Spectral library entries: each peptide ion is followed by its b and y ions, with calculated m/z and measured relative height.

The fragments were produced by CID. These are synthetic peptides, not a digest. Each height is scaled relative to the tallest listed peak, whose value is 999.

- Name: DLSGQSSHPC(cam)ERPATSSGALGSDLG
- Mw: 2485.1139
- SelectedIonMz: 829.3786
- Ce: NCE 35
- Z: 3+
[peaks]
> 304.1503 = 6 <y(3)+>
> 316.1503 = 22 <b(3)+>
> 373.1718 = 61 <b(4)+>
> 391.1823 = 14 <y(4)+>
> 448.2038 = 33 <y(5)+>
> 455.2067 = 50 <b(9)++>
> 501.2303 = 37 <b(5)+>
> 535.2220 = 13 <b(10)++>
> 561.2878 = 65 <y(6)+>
> 588.2624 = 47 <b(6)+>
> 599.7433 = 45 <b(11)++>
> 632.3250 = 39 <y(7)+>
> 675.2944 = 40 <b(7)+>
> 677.7939 = 92 <b(12)++>
> 689.3464 = 50 <y(8)+>
> 709.3495 = 50 <y(15)++>
> 726.3203 = 155 <b(13)++>
> 761.8388 = 184 <b(14)++>
> 776.3785 = 87 <y(9)+>
> 789.3649 = 92 <y(16)++>
> 812.3533 = 580 <b(8)+>
> 812.3626 = 580 <b(15)++>
> 837.8912 = 10 <y(17)++>
> 855.8787 = 44 <b(16)++>
> 863.4105 = 103 <y(10)+>
> 899.3947 = 91 <b(17)++>
> 906.4207 = 28 <y(18)++>
> 909.4061 = 15 <b(9)+>
> 927.9054 = 27 <b(18)++>
> 949.9367 = 21 <y(19)++>
> 963.4240 = 399 <b(19)++>
> 964.4582 = 121 <y(11)+>
> 993.4527 = 49 <y(20)++>
> 1019.9660 = 536 <b(20)++>
> 1035.4952 = 83 <y(12)+>
> 1048.4767 = 130 <b(21)++>
> 1057.4821 = 34 <y(21)++>
> 1069.4368 = 29 <b(10)+>
> 1085.9927 = 42 <y(22)++>
> 1091.9927 = 185 <b(22)++>
> 1129.5088 = 128 <y(23)++>
> 1132.5481 = 35 <y(13)+>
> 1149.5062 = 999 <b(23)++>
> 1198.4794 = 23 <b(11)+>
> 1288.6492 = 9 <y(14)+>
> 1354.5804 = 3 <b(12)+>
> 1417.6918 = 4 <y(15)+>
> 1451.6332 = 8 <b(13)+>
> 1710.7500 = 1 <b(16)+>
END

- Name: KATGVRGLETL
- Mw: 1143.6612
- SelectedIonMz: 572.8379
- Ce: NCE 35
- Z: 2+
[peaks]
> 200.1394 = 114 <b(2)+>
> 229.1421 = 4 <b(5)++>
> 233.1496 = 157 <y(2)+>
> 301.1870 = 46 <b(3)+>
> 335.7034 = 1 <b(7)++>
> 358.2085 = 13 <b(4)+>
> 362.1922 = 28 <y(3)+>
> 392.2454 = 53 <b(8)++>
> 394.2372 = 8 <y(7)++>
> 422.7480 = 3 <y(8)++>
> 456.7667 = 744 <b(9)++>
> 473.2718 = 13 <y(9)++>
> 475.2762 = 26 <y(4)+>
> 507.2906 = 934 <b(10)++>
> 508.7904 = 18 <y(10)++>
> 532.2977 = 21 <y(5)+>
> 613.3780 = 122 <b(6)+>
> 670.3995 = 18 <b(7)+>
> 688.3988 = 123 <y(6)+>
> 783.4835 = 181 <b(8)+>
> 787.4672 = 87 <y(7)+>
> 844.4887 = 320 <y(8)+>
> 912.5261 = 281 <b(9)+>
> 945.5364 = 897 <y(9)+>
> 1013.5738 = 34 <b(10)+>
> 1016.5735 = 999 <y(10)+>
END

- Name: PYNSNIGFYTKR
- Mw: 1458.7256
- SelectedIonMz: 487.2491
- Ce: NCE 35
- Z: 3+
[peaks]
> 152.1106 = 1 <y(2)++>
> 175.1190 = 22 <y(1)+>
> 261.1234 = 84 <b(2)+>
> 284.1661 = 55 <y(4)++>
> 303.2139 = 14 <y(2)+>
> 357.7003 = 62 <y(5)++>
> 375.1663 = 42 <b(3)+>
> 386.2110 = 149 <y(6)++>
> 404.2616 = 105 <y(3)+>
> 442.7531 = 49 <y(7)++>
> 462.1983 = 16 <b(4)+>
> 499.7745 = 25 <y(8)++>
> 543.2905 = 72 <y(9)++>
> 567.3250 = 202 <y(4)+>
> 576.2413 = 157 <b(5)+>
> 600.3120 = 999 <y(10)++>
> 643.3142 = 12 <b(11)++>
> 681.8437 = 689 <y(11)++>
> 689.3253 = 26 <b(6)+>
> 714.3933 = 104 <y(5)+>
> 746.3468 = 35 <b(7)+>
> 771.4148 = 223 <y(6)+>
> 884.4988 = 15 <y(7)+>
> 893.4152 = 16 <b(8)+>
> 998.5418 = 7 <y(8)+>
> 1056.4785 = 1 <b(9)+>
> 1085.5739 = 3 <y(9)+>
> 1157.5262 = 1 <b(10)+>
END

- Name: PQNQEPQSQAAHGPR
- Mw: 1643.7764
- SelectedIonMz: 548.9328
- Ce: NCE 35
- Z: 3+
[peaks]
> 175.1190 = 11 <y(1)+>
> 226.1186 = 204 <b(2)+>
> 233.6297 = 38 <y(4)++>
> 269.1483 = 19 <y(5)++>
> 272.1717 = 31 <y(2)+>
> 304.6668 = 27 <y(6)++>
> 329.1932 = 183 <y(3)+>
> 340.1616 = 48 <b(3)+>
> 368.6961 = 12 <y(7)++>
> 412.2121 = 105 <y(8)++>
> 466.2521 = 192 <y(4)+>
> 468.2201 = 73 <b(4)+>
> 476.2414 = 10 <y(9)++>
> 524.7678 = 399 <y(10)++>
> 537.2892 = 641 <y(5)+>
> 589.2891 = 85 <y(11)++>
> 597.2627 = 350 <b(5)+>
> 608.3263 = 207 <y(6)+>
> 653.3184 = 74 <y(12)++>
> 658.8026 = 119 <b(12)++>
> 687.3133 = 32 <b(13)++>
> 694.3155 = 37 <b(6)+>
> 710.3398 = 999 <y(13)++>
> 735.8397 = 3 <b(14)++>
> 736.3849 = 79 <y(7)+>
> 774.3691 = 105 <y(14)++>
> 822.3741 = 57 <b(7)+>
> 823.4169 = 178 <y(8)+>
> 909.4061 = 10 <b(8)+>
> 951.4755 = 5 <y(9)+>
> 1037.4647 = 8 <b(9)+>
> 1048.5283 = 67 <y(10)+>
> 1108.5018 = 7 <b(10)+>
> 1177.5708 = 10 <y(11)+>
> 1179.5389 = 23 <b(11)+>
> 1305.6294 = 1 <y(12)+>
END

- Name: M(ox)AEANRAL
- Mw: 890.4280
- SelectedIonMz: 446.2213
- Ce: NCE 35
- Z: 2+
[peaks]
> 132.1019 = 33 <y(1)+>
> 203.1390 = 111 <y(2)+>
> 219.0798 = 568 <b(2)+>
> 237.1452 = 17 <y(4)++>
> 272.6637 = 5 <y(5)++>
> 337.1850 = 135 <y(6)++>
> 345.1554 = 220 <b(6)++>
> 348.1224 = 622 <b(3)+>
> 359.2401 = 550 <y(3)+>
> 380.6740 = 763 <b(7)++>
> 419.1595 = 178 <b(4)+>
> 473.2831 = 385 <y(4)+>
> 533.2025 = 51 <b(5)+>
> 544.3202 = 999 <y(5)+>
> 673.3628 = 903 <y(6)+>
> 689.3035 = 140 <b(6)+>
> 744.3999 = 113 <y(7)+>
> 760.3406 = 85 <b(7)+>
END

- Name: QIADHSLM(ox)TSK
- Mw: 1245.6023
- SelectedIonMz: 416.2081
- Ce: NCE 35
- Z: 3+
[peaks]
> 147.1128 = 1 <y(1)+>
> 234.1448 = 2 <y(2)+>
> 241.6176 = 8 <y(4)++>
> 242.1499 = 8 <b(2)+>
> 283.1401 = 3 <b(5)++>
> 298.1596 = 1 <y(5)++>
> 313.1870 = 2 <b(3)+>
> 326.6561 = 2 <b(6)++>
> 335.1925 = 8 <y(3)+>
> 341.6756 = 6 <y(6)++>
> 383.1981 = 8 <b(7)++>
> 410.2051 = 999 <y(7)++>
> 428.2140 = 1 <b(4)+>
> 467.7186 = 69 <y(8)++>
> 482.2279 = 30 <y(4)+>
> 503.2371 = 194 <y(9)++>
> 507.2397 = 2 <b(9)++>
> 550.7557 = 2 <b(10)++>
> 559.7792 = 4 <y(10)++>
> 565.2729 = 3 <b(5)+>
> 595.3120 = 6 <y(5)+>
> 652.3049 = 1 <b(6)+>
> 682.3440 = 12 <y(6)+>
> 765.3890 = 1 <b(7)+>
END